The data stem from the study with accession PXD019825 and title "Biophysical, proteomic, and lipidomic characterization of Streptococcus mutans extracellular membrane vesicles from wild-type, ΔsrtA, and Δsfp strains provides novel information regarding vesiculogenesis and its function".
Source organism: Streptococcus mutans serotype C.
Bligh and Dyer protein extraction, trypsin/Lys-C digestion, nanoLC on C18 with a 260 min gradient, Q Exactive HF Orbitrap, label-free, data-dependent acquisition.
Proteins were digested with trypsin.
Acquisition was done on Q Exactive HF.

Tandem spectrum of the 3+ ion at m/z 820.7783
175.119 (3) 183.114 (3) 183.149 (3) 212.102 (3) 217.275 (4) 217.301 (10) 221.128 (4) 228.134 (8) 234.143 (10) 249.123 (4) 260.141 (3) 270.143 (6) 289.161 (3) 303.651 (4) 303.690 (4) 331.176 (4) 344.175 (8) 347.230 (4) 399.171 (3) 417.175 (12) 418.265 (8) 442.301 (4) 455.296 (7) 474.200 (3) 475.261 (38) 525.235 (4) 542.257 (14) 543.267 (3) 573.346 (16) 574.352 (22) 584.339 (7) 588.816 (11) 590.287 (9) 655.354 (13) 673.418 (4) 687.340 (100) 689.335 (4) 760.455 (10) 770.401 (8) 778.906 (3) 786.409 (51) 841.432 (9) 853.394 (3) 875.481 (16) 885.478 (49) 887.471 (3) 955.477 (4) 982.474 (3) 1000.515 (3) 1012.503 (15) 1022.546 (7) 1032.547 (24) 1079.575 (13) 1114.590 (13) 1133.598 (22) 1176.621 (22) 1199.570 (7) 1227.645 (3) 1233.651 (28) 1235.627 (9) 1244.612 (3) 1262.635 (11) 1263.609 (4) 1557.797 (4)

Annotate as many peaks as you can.
212.102 (internal GPG), 228.134 (internal GVA), 234.143 (y2), 260.141 (b2), 270.143 (internal PAT), 347.230 (y3), 417.175 (internal PGFD), 418.265 (y4), 442.301 (internal KITV), 542.257 (internal PATSAN), 573.346 (b5), 574.352 (y6), 588.816 (y12²⁺), 673.418 (y7), 760.455 (y8), 875.481 (y9), 887.471 (y19-NH3²⁺), 1022.546 (y10), 1079.575 (y11), 1114.590 (b11), 1176.621 (y12), 1233.651 (y13)

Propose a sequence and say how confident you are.
MKITVPATSANIGPGFDSVGVALSK (99%)

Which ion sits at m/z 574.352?
The peak at m/z 574.352 belongs to y6, i.e. the last 6 residues (GVALSK), charge 1+.

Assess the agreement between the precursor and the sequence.
The expected m/z is 820.7771, making the error +1.5 ppm.